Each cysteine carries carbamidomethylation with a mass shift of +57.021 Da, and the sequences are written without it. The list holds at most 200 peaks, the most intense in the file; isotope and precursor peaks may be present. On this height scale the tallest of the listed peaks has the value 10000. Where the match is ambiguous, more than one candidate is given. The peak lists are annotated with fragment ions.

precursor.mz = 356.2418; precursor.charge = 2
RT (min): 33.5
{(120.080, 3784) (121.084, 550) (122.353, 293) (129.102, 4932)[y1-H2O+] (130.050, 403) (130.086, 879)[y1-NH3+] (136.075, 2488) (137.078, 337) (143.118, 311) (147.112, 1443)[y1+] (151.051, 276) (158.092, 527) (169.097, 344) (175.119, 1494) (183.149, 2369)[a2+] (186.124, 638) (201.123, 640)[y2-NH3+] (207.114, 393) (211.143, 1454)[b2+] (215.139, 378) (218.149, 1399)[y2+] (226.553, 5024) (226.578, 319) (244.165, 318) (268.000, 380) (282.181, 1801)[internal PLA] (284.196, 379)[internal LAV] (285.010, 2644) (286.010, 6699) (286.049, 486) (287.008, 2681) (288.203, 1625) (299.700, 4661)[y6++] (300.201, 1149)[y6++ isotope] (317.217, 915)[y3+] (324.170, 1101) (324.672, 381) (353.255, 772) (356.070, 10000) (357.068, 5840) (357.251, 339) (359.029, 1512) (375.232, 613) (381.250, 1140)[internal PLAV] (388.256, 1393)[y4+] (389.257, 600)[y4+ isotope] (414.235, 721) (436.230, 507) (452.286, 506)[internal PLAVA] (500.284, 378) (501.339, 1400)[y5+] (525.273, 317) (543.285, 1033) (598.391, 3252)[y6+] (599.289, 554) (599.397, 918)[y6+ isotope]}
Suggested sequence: IPLAVAK
Match confidence: very strong, 99%
Alternative assignments: n/a
PTMs: none
Monoisotopic mass: 710.4691 Da
Precursor mass error: -0.0 ppm
Explained intensity: 36%
From protein: Uncharacterized protein (Ferpe_0376, H9UAH3)
Species: Fervidobacterium pennivorans

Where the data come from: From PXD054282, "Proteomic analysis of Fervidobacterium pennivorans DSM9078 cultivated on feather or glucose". organism=Fervidobacterium pennivorans DSM 9078. The sample: strain: DSM 9078; genome: CP003260. Digestion: trypsin. Instrument used: Orbitrap Exploris 480.